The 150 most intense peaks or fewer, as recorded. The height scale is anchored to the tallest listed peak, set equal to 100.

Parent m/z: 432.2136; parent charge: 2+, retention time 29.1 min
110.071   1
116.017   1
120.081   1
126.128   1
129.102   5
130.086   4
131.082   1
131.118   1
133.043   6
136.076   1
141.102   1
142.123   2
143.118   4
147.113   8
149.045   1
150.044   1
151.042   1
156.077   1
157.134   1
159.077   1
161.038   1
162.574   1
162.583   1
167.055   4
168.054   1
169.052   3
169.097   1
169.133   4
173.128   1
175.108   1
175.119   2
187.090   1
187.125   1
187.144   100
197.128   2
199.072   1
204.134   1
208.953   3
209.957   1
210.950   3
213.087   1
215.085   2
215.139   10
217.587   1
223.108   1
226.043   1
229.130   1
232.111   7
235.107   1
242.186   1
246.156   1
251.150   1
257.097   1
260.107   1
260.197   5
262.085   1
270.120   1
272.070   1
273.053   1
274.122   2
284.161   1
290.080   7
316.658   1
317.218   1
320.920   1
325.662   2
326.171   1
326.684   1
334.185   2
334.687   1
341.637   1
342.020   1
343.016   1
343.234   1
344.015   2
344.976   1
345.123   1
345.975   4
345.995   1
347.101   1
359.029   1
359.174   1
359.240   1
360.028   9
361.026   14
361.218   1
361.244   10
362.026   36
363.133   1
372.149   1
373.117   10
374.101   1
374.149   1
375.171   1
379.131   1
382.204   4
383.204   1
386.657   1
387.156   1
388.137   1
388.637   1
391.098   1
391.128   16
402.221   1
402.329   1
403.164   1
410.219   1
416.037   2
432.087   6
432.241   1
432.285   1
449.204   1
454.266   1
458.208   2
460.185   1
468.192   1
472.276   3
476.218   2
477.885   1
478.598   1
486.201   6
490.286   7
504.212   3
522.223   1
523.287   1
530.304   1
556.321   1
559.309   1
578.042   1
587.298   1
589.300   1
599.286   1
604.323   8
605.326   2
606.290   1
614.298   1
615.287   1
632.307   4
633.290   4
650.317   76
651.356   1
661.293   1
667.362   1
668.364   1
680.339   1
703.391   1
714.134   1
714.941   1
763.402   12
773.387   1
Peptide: C[Carbamidomethyl]VNMIAR - good, 90%
Molecular formula: C34H62N12O10S2 | Monoisotopic mass: 862.4153 Da | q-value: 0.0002 | Protein match: Glutamate decarboxylase (A0A0F7SPA8) | Position in protein: 112-118 | Observed mass: 862.413 Da
Identified fragments: 604.323 y5; 232.111 a2; 490.286 y4; 133.043 a1; 175.119 y1; 605.326 y5 isotope; 359.240 y3; 246.156 y2; 703.391 y6; 587.298 y5-NH3; 260.107 b2; 374.149 b3; 229.130 y2-NH3
Another precursor seems to contribute: TLC[Carbamidomethyl]ETLK [z=2] - 147.113 y1; 215.139 b2; 260.197 y2; 361.244 y3; 375.171 b3; 504.212 b4; 650.317 y5; 763.402 y6

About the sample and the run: Taxon: Phaffia rhodozyma. Recorded for this sample: strain: CBS 6938; genotype: wild type; material: cells; time: 12 h culture; extract: K-ε-GG ubiquitin remnant peptide enrichment. Digested with trypsin. Instrument: Q Exactive HF-X (fragmentation by HCD).